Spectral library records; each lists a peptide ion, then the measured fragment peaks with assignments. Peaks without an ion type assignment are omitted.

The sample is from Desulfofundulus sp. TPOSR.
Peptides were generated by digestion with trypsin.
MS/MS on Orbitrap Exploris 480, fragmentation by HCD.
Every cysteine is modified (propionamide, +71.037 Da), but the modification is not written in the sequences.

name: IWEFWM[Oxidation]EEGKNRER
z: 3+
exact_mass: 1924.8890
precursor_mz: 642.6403
ms2:
  120.082: 6  # immonium F
  159.092: 21  # immonium W
  175.120: 13  # y1
  272.177: 33  # a2
  288.134: 4  # int WE-CO
  300.172: 30  # b2
  316.132: 6  # int WE
  380.218: 7  # y6^2+
  429.218: 6  # b3
  444.737: 5  # y7^2+
  509.262: 4  # y8^2+
  550.776: 4  # y9-CH4SO^2+
  582.776: 8  # y9^2+
  604.948: 5  # y13^3+
  675.823: 21  # y10^2+
  717.351: 39  # y11-CH4SO^2+
  740.843: 4  # y11-NH3^2+
  742.395: 4  # y6-NH3
  749.352: 50  # y11^2+
  759.422: 5  # y6
  781.875: 100  # y12-CH4SO^2+
  804.869: 15  # y12-H2O^2+
  813.874: 97  # y12^2+
  874.915: 46  # y13-CH4SO^2+
  898.416: 5  # y13-NH3^2+
  906.915: 49  # y13^2+
Estimated probability: 99%

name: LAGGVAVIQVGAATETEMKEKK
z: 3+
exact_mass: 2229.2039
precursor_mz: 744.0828
ms2:
  101.071: 13  # immonium Q
  129.102: 36  # y1-H2O
  147.113: 16  # y1
  157.134: 91  # a2
  185.129: 72  # b2
  214.119: 16  # int GGV
  228.135: 15  # int QV
  242.151: 44  # b3
  275.208: 19  # y2
  284.198: 10  # int AVI
  285.157: 58  # int QVG
  299.172: 27  # b4
  327.202: 14  # int GVAV
  341.217: 19  # int VIQ
  356.193: 24  # int QVGA
  370.248: 46  # a5
  398.239: 22  # b5
  412.254: 10  # int AVIQ
  469.278: 21  # b6
  568.343: 19  # b7
  661.833: 22  # y12^2+
  711.377: 28  # y13^2+
  766.392: 11  # y14-H2O^2+
  766.883: 24  # y14-NH3^2+
  775.403: 31  # y14^2+
  775.901: 35  # y14^2+ isotope
  831.949: 60  # y15^2+
  832.448: 69  # y15^2+ isotope
  881.480: 57  # y16^2+
  893.467: 17  # y7
  917.002: 100  # y17^2+
  966.532: 13  # y18^2+
  995.035: 13  # y19^2+
  1022.517: 15  # y8
  1023.558: 78  # y20^2+
  1059.086: 27  # y21^2+
  1123.567: 28  # y9
  1194.591: 29  # y10
  1265.638: 21  # y11
  1322.669: 95  # y12
  1421.733: 40  # y13
  1532.781: 14  # y14-NH3
  1549.782: 19  # y14
  1662.883: 10  # y15
Estimated probability: 99%